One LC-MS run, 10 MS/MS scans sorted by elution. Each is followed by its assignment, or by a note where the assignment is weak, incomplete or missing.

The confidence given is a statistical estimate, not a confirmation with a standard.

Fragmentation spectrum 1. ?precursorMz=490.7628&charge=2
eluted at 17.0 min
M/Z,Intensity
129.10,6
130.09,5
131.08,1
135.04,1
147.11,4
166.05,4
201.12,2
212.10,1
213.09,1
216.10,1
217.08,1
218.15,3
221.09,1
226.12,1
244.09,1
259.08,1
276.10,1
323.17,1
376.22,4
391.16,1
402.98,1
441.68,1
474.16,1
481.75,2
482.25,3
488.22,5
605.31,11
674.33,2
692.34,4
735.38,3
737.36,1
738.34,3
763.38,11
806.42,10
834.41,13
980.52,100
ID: RLYGDSAAK
Est. probability: 0.90
Peaks accounted for: 129.10 is y1-H2O; 130.09 is y1-NH3; 147.11 is y1; 201.12 is y2-NH3; 218.15 is y2; 376.22 is y4; 481.75 is precursor-H2O^2+; 605.31 is b5; 674.33 is b6-H2O; 692.34 is b6; 735.38 is a7; 763.38 is b7; 806.42 is a8; 834.41 is b8; 980.52 is precursor

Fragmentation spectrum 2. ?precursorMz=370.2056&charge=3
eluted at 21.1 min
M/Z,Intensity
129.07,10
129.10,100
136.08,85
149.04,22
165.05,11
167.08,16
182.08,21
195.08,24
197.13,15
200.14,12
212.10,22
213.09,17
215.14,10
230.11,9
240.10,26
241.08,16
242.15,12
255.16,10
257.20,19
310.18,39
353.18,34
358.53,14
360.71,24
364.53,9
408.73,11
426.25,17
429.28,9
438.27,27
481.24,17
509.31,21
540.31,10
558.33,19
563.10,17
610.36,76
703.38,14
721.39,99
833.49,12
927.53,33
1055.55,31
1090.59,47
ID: QELQTAKKY
Est. probability: 0.99
Peaks accounted for: 136.08 is imm Y; 182.08 is y1; 200.14 is internal AK; 230.11 is a2; 240.10 is b2-H2O; 241.08 is b2-NH3; 242.15 is internal LQ; 255.16 is y4^2+; 257.20 is internal KK; 310.18 is y2; 353.18 is b3-H2O; 360.71 is y6-H2O^2+; 426.25 is y7^2+; 429.28 is internal TAKK; 438.27 is y3; 481.24 is b4-H2O; 509.31 is y4; 610.36 is y5; 721.39 is y6-NH3; 833.49 is y7-H2O; 927.53 is b8

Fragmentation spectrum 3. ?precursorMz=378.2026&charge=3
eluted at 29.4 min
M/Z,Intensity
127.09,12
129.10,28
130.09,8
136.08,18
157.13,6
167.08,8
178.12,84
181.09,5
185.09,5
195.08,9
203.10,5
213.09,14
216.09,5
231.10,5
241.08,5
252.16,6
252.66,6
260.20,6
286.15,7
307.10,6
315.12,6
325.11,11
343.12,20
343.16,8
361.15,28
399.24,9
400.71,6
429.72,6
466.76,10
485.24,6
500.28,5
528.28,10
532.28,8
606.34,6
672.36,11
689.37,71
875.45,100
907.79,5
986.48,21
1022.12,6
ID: not identified

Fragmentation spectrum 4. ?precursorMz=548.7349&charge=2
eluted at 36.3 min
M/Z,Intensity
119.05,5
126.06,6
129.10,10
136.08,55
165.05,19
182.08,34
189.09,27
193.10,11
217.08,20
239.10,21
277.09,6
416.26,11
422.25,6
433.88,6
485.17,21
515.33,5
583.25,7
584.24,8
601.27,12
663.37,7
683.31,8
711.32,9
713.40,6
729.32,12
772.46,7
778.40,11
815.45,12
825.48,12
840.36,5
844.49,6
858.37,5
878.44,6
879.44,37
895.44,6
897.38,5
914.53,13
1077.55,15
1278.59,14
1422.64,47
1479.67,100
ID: none found

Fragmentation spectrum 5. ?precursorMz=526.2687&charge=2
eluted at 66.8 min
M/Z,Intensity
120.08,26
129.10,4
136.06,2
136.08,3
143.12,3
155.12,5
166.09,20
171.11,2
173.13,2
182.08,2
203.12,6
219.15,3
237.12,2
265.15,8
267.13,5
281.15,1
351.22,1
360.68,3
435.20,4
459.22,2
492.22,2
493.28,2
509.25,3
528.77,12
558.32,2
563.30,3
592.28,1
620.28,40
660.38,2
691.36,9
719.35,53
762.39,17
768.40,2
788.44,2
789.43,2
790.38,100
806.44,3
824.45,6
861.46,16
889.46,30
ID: no peptide assigned

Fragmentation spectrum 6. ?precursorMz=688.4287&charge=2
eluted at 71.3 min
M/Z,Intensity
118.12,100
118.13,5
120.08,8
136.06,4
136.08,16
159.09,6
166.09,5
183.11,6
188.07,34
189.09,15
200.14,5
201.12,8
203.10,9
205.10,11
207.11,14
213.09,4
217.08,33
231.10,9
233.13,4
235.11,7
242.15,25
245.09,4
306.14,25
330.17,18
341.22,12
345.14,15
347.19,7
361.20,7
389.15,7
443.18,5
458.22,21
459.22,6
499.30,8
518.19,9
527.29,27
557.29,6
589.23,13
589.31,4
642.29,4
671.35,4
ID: no reliable match

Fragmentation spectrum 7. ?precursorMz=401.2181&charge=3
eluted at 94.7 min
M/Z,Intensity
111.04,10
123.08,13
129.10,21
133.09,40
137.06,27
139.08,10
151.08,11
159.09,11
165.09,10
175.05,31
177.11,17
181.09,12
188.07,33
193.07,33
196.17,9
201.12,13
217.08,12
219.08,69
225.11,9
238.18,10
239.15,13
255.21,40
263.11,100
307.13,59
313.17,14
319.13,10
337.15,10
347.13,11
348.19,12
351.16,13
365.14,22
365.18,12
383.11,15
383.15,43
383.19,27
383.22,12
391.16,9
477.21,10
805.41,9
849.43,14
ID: none found

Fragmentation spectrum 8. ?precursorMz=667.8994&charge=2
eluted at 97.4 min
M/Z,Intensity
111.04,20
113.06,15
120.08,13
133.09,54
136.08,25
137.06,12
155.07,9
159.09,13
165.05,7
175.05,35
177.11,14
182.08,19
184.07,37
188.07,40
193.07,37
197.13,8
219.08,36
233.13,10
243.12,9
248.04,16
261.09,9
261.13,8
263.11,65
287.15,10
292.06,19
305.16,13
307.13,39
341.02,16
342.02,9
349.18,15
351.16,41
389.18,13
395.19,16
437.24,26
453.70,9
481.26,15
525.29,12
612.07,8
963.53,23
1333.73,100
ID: no reliable match

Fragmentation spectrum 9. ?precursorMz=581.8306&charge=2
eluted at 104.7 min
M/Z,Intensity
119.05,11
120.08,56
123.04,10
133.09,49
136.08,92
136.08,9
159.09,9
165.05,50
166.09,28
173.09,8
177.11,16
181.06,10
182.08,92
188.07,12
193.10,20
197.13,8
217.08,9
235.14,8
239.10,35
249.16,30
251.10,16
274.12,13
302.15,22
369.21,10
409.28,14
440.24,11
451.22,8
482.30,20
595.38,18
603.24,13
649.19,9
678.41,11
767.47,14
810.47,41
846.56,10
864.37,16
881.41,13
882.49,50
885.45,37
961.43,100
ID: no reliable match

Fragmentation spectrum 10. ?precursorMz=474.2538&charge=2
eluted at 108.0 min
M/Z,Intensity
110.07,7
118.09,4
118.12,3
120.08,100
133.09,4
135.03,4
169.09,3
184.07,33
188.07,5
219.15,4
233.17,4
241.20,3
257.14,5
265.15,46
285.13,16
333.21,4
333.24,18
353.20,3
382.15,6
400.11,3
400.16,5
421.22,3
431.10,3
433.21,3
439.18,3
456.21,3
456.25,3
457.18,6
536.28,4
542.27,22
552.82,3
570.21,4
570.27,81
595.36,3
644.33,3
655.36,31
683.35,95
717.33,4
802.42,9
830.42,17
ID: HFDGLIFV
Est. probability: 0.95
Peaks accounted for: 110.07 is imm H; 118.09 is y1; 120.08 is imm F; 257.14 is a2; 265.15 is y2; 285.13 is b2; 382.15 is b3-H2O; 400.16 is b3; 433.21 is internal FDGL; 439.18 is b4-H2O; 457.18 is b4; 542.27 is a5; 570.27 is b5; 655.36 is a6; 683.35 is b6; 802.42 is a7; 830.42 is b7

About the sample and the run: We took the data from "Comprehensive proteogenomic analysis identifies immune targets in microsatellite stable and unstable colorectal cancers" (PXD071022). Sample source (organism): Homo sapiens. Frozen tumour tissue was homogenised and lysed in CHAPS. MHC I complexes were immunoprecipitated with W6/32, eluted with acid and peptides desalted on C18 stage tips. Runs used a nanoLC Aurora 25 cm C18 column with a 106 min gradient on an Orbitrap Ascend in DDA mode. Sample details: material: primary tumor tissue (sigmoid colon); clinical group: colon adenocarcinoma; extract: HLA class I peptides (W6/32 immunoprecipitation). The samples were not digested with a protease. The spectra were recorded on Orbitrap Ascend.